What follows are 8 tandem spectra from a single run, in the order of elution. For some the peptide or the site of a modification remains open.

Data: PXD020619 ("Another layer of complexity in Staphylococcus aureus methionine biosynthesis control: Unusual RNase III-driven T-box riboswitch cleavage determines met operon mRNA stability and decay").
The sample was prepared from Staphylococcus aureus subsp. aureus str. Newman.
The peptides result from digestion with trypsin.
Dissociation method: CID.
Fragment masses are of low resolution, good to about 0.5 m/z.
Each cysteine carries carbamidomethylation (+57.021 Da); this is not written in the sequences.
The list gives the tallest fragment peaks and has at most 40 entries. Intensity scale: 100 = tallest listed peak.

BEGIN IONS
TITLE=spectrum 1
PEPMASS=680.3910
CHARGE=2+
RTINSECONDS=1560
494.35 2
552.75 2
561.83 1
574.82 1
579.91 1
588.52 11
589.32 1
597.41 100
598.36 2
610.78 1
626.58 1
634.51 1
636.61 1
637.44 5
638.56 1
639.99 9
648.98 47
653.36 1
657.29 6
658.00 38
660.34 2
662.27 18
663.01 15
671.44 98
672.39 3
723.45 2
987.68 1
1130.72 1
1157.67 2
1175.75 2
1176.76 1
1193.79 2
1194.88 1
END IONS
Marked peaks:
597.41	y10²⁺
671.44	precursor-H2O²⁺
588.52	b10²⁺
637.44	y6
1175.75	b10
638.56	y6 13C
Assignment: R(+10)LNYR(+10)PNAVAR(+10)
ID confidence: 0.35
Measured neutral mass: 1358.767 Da

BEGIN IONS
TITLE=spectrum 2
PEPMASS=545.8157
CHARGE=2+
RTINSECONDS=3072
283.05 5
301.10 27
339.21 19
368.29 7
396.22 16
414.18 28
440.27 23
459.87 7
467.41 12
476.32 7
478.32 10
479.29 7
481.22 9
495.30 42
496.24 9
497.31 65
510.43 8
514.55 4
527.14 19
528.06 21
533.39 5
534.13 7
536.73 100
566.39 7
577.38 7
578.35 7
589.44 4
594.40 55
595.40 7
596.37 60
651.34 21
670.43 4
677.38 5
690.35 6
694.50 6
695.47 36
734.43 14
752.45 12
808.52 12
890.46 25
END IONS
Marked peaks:
536.73	precursor-H2O²⁺
497.31	y5
596.37	y6
594.40	b6
495.30	b5
695.47	y7
440.27	y4
651.34	b7
339.21	y3
396.22	b4
734.43	b8-H2O
752.45	b8
808.52	y8
478.32	b5-NH3
496.24	b5 13C
595.40	b6 13C
578.35	y6-H2O
566.39	a6
368.29	a4
577.38	b6-NH3
283.05	b3
677.38	y7-H2O
Assignment: GPQIVVGTPGR(+10)
ID confidence: 0.99
Modifications: a heavy SILAC label on R11; Calculated monoisotopic mass: 1089.6170 Da; Measured neutral mass: 1089.617 Da; Order not shown by the fragments: G1-Q3, P9-R11

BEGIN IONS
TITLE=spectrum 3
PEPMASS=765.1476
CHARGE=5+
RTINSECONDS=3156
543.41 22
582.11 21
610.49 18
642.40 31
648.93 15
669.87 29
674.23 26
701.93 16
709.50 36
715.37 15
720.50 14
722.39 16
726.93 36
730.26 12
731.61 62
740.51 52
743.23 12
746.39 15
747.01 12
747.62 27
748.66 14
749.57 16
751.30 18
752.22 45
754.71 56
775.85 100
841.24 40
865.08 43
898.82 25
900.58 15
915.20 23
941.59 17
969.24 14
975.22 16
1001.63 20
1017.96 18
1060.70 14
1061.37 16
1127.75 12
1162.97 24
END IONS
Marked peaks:
775.85	b22³⁺
752.22	b21³⁺
865.08	b25³⁺
841.24	b24³⁺
709.50	b20³⁺
642.40	y5
898.82	b26³⁺
915.20	b17²⁺
543.41	y4
1001.63	y8
975.22	b28³⁺
749.57	y13²⁺
900.58	y7
1127.75	b21²⁺
Assignment: GHDDDSSSK(+8)EEPAK(+8)EEAPAEQAPVATQTEEVDENR(+10)
ID confidence: 0.90
Modifications: a heavy SILAC label on K9, a heavy SILAC label on K14 and a heavy SILAC label on R35; Calculated monoisotopic mass: 3820.6994 Da; Measured neutral mass: 3820.702 Da; Order not shown by the fragments: G1-A17, P18-E20, P23-V24, D32-R35

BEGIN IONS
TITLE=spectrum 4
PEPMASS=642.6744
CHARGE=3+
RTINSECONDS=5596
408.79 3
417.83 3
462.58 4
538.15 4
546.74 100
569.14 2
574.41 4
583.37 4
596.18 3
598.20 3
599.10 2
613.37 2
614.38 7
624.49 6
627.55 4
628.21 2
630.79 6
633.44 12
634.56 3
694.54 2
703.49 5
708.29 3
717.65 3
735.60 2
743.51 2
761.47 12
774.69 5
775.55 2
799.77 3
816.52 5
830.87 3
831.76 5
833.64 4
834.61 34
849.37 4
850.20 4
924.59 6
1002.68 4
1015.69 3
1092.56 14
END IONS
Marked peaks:
546.74	y9²⁺
834.61	b8
1092.56	y9
761.47	y6
614.38	y5
924.59	y7
703.49	y12²⁺
1002.68	b10
417.83	b8²⁺
735.60	b7
Assignment: VDK(+8)AVITVPAYFNDAER(+10)
ID confidence: 0.90
Modifications: a heavy SILAC label on K3 and a heavy SILAC label on R17; Calculated monoisotopic mass: 1925.0013 Da; Measured neutral mass: 1925.001 Da; Order not shown by the fragments: V1-V5, I6-T7, P9-A10, N13-R17

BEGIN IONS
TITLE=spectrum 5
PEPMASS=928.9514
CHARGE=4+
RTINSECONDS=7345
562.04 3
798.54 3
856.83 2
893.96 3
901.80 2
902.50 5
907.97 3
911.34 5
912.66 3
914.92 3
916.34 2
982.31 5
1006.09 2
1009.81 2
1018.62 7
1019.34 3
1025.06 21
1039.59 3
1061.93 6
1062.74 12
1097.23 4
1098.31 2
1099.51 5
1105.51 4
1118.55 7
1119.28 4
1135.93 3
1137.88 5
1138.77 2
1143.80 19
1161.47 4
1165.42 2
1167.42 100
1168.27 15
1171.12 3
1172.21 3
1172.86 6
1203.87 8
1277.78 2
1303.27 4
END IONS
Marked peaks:
1167.42	y32³⁺
1025.06	y28³⁺
1143.80	y31³⁺
1018.62	y17²⁺
1118.55	y19²⁺
1303.27	y23²⁺
Assignment: NVADQIGATTHVGNVLSSDTFYNADPTFNDAWK(+8)K(+8)
ID confidence: 0.90
Modifications: a heavy SILAC label on K33 and a heavy SILAC label on K34; Calculated monoisotopic mass: 3711.7776 Da; Measured neutral mass: 3711.776 Da; Order not shown by the fragments: N1-V2, D4-I6, G7-H11, V12-V15, L16-S17, S18-K34

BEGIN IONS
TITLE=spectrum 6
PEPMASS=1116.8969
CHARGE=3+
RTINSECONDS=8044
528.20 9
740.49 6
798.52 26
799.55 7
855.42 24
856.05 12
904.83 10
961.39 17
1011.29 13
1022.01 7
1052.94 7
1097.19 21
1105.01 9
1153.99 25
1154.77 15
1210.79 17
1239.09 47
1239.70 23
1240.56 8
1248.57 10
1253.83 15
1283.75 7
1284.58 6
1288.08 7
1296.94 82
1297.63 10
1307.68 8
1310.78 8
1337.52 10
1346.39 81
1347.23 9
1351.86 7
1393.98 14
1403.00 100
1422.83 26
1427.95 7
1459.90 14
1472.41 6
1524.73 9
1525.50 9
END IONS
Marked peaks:
1403.00	y25²⁺
1296.94	y23²⁺
1346.39	y24²⁺
1239.09	y22²⁺
798.52	y6
1153.99	y20²⁺ or b22-H2O²⁺
855.42	b8-NH3 or y14²⁺
1097.19	y19²⁺
961.39	y16²⁺
1210.79	y21²⁺ or b23-H2O²⁺
1011.29	y17²⁺
904.83	y15²⁺
528.20	b5-NH3
1524.73	y27²⁺
799.55	y6 13C
740.49	b7-NH3
Assignment: QGDMIIVDGLNGDVIVNPTEDELIAYQDK(+8)R(+10)
ID confidence: 0.90
Modifications: a heavy SILAC label on K29 and a heavy SILAC label on R30; Calculated monoisotopic mass: 3347.6674 Da; Measured neutral mass: 3347.669 Da; Order not shown by the fragments: Q1-D3, M4-I5, G9-N11, G12-D13, V16-I24, A25-R30

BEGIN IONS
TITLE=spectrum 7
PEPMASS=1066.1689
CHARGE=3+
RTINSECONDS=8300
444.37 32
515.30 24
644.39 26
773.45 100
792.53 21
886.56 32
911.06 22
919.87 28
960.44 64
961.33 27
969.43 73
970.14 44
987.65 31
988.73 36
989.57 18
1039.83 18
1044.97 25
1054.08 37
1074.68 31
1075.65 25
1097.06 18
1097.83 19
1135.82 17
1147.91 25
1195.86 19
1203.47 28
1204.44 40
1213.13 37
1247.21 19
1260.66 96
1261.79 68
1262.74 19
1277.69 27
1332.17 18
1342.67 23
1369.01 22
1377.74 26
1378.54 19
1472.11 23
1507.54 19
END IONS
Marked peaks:
773.45	y7
1260.66	y11
969.43	b19²⁺
1261.79	y11 13C
988.73	b10
444.37	y4
886.56	y8
987.65	y9
1074.68	y10
1203.47	y22²⁺
919.87	b18²⁺
644.39	y6
1075.65	y10 13C
515.30	y5
1342.67	y12-NH3
792.53	b8
989.57	b10 13C
1135.82	b11
Assignment: NLGIHVASPVFDGANDDDVWSTIEEAGMAR(+10)
ID confidence: 0.90
Modifications: a heavy SILAC label on R30; Calculated monoisotopic mass: 3195.4807 Da; Measured neutral mass: 3195.485 Da; Order not shown by the fragments: N1-S8, P9-V10, D12-D18, G27-R30

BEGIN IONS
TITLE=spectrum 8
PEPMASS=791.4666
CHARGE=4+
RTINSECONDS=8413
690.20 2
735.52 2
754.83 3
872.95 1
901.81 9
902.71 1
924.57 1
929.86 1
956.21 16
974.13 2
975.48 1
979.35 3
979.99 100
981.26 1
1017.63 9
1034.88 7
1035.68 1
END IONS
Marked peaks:
979.99	y27³⁺
956.21	y26³⁺
901.81	y25³⁺
1034.88	y19²⁺
690.20	y19³⁺
735.52	y20³⁺
Assignment: LLAYSQLLGK(+8)PITTELTAEALK(+8)DIIQAPK(+8)
ID confidence: 0.85
Modifications: a heavy SILAC label on K10, a heavy SILAC label on K22 and a heavy SILAC label on K29; Calculated monoisotopic mass: 3161.8377 Da; Measured neutral mass: 3161.837 Da; Order not shown by the fragments: S5-G9, P11-K29